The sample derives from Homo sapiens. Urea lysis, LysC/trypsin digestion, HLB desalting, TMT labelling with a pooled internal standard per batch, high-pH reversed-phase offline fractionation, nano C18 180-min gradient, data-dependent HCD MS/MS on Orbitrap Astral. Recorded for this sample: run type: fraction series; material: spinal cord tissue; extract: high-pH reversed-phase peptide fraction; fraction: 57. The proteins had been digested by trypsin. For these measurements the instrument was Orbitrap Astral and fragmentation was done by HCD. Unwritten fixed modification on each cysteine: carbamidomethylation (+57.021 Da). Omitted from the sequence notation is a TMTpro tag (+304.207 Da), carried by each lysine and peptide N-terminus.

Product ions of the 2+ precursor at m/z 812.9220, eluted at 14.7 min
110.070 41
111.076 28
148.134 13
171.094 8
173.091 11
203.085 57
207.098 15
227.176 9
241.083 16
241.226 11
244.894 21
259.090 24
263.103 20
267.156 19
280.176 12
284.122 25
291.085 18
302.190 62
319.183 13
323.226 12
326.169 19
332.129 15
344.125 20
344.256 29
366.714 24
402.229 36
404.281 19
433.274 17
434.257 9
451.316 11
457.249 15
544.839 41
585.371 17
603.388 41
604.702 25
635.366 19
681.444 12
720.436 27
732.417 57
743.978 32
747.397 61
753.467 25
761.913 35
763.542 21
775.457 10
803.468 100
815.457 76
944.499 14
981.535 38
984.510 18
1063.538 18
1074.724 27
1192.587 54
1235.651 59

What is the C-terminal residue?
Residue: serine (S).

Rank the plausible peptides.
#1 QGLEAMEEILTS (confident, 99%)

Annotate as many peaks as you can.
207.098: y2 | 332.129: internal EAM | 433.274: b1 | 585.371: b3-H2O | 603.388: b3 | 732.417: b4 | 803.468: b5 | 1063.538: b7 | 1192.587: b8

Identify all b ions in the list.
b1, b3, b4, b5, b7 and b8.

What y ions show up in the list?
y2.